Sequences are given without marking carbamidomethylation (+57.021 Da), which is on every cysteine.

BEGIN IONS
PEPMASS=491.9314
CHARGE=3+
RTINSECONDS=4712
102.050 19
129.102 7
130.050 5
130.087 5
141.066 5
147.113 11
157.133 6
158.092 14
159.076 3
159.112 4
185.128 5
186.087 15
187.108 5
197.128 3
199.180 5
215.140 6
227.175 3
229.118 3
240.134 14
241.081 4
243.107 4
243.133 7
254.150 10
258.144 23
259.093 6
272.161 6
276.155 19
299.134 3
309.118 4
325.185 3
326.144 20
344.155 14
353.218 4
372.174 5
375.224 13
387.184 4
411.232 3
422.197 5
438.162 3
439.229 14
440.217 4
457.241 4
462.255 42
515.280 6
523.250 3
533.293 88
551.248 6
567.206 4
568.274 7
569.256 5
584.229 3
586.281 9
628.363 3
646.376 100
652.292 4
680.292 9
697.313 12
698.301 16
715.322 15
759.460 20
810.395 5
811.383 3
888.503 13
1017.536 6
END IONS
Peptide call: NAGTIEEILASVEK 99%
Monoisotopic mass: 1472.7722 Da; Intensity explained: 87%; Cleavages seen: 12 of 13; From protein: DUF1750-domain-containing protein (SMACR_02833, A0A8S9A2K1); Protein positions: 436-449; Order not fixed by the main ion series: N1-A2
Annotated peaks: 147.113 y1; 276.155 y2; 375.224 y3; 462.255 y4; 533.293 y5; 646.376 y6; 759.460 y7; 888.503 y8; 1017.536 y9; 411.232 y11+++; 186.087 b2; 243.107 b3; 344.155 b4; 457.241 b5; 586.281 b6; 715.322 b7; 129.102 y1-H2O; 130.087 y1-NH3; 258.144 y2-H2O; 515.280 y5-H2O; 628.363 y6-H2O; 326.144 b4-H2O; 439.229 b5-H2O; 440.217 b5-NH3; 568.274 b6-H2O; 569.256 b6-NH3; 697.313 b7-H2O; 698.301 b7-NH3; 810.395 b8-H2O; 811.383 b8-NH3; 158.092 a2; 141.066 internal-GT-H2O; 157.133 internal-LA-CO; 159.076 internal-GT; 159.112 internal-SV-CO; 185.128 internal-LA; 187.108 internal-SV; 197.128 internal-TI-H2O; 199.180 internal-IL-CO; 215.140 internal-TI; 227.175 internal-IL; 229.118 internal-VE; 241.081 internal-EE-H2O; 243.133 internal-IE; 254.150 internal-GTI-H2O; 259.093 internal-EE; 272.161 internal-GTI; 372.174 internal-IEE; 387.184 internal-ASVE

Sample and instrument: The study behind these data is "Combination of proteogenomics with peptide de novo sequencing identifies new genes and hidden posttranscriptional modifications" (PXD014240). The biological source of the sample is Sordaria macrospora. Mycelium ground in liquid nitrogen, buffer extraction, ethanol precipitation, trypsin or GluC digestion; fractionated peptides on Ultimate 3000 nanoLC with Q Exactive HF, or unfractionated on Orbitrap Fusion Lumos for label-free quantification and PRM; PEAKS searches. Experimental condition: strain: R19027 (wild type); genotype: wild type; genome: PRJNA391581; material: mycelium; time: 7 days; medium: BMM liquid medium; method: trypsin digestion, pH 8. Protein digestion was performed with trypsin.